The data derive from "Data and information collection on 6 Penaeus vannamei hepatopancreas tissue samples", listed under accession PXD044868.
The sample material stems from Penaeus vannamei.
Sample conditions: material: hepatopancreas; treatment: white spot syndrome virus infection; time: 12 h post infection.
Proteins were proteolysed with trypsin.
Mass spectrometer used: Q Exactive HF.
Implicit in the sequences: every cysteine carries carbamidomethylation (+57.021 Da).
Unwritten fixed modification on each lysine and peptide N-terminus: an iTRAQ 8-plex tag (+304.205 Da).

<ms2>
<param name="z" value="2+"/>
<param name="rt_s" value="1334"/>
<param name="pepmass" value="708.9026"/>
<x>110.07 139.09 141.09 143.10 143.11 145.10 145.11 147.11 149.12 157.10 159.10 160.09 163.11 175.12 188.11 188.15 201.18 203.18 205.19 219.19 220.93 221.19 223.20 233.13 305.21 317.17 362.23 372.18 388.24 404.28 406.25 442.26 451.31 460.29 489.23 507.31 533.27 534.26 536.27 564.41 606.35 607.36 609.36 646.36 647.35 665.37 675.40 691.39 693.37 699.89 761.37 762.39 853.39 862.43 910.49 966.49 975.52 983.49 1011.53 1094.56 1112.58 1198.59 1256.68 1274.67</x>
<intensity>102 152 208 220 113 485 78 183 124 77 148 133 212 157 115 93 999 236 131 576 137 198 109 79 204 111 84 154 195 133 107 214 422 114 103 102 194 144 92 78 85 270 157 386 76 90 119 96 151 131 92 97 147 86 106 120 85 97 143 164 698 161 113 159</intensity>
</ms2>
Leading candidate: TTGECLK (90%)
Formula: C46[13C]14H105N15[15N]2O19S; Calculated mass: 1415.7904 Da; Precursor mass error: +0.2 ppm; Cleavages seen: 5 of 6; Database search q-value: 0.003
Ions assigned:
b1 406.25
y1 451.31
b2 507.31
y2 564.41
a4 665.37
b4 693.37
parent-H2O++ 699.89
b5 853.39
y5 910.49
b6 966.49
y6 1011.53